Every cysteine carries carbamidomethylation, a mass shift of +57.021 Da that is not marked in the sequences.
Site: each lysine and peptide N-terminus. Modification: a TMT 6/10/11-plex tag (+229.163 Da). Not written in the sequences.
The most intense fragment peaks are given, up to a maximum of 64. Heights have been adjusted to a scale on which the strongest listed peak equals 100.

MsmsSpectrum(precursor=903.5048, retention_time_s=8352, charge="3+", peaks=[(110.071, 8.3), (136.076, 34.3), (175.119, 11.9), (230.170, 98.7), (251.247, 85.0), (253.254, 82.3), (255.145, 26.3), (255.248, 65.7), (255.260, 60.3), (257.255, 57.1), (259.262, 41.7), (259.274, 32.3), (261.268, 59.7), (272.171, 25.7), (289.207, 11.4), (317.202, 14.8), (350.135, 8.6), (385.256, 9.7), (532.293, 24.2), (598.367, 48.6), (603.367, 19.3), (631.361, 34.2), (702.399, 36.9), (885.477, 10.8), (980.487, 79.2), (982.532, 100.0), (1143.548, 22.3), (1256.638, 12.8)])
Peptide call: STGGVAYDYILKPATDNVLPR [almost certain, 99%]
Modified residues: only the fixed ones
Calculated mass: 2707.4951 Da
Backbone bonds with an ion: 13 of 20
Protein's organism: Mytilus galloprovincialis
Observed mass: 2707.493 Da
Residues whose order the peaks leave open: T2-G4, Y7-D8, L11-K12, A14-D16, N17-V18
What each peak is:
982.532 y9
230.170 intact tag
980.487 b8
598.367 y5
702.399 b6
136.076 imm(Y)
631.361 b5
255.145 y2-NH3
272.171 y2
532.293 b4
1143.548 b9
603.367 a5
317.202 b1
1256.638 b10
175.119 y1
289.207 a1
885.477 y8
385.256 y3
350.135 internal-AYD

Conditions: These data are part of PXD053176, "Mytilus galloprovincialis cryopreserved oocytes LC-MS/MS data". Source species: Mytilus galloprovincialis. Conditions of this sample: material: oocytes; multiplexed conditions: seawater control, DMSO 1.5 M, ethylene glycol 1.5 M, each cryoprotectant with flash freezing or monitored slow freezing; fraction: 5. Proteins were subjected to digestion with trypsin. These spectra were measured on LTQ Orbitrap Elite.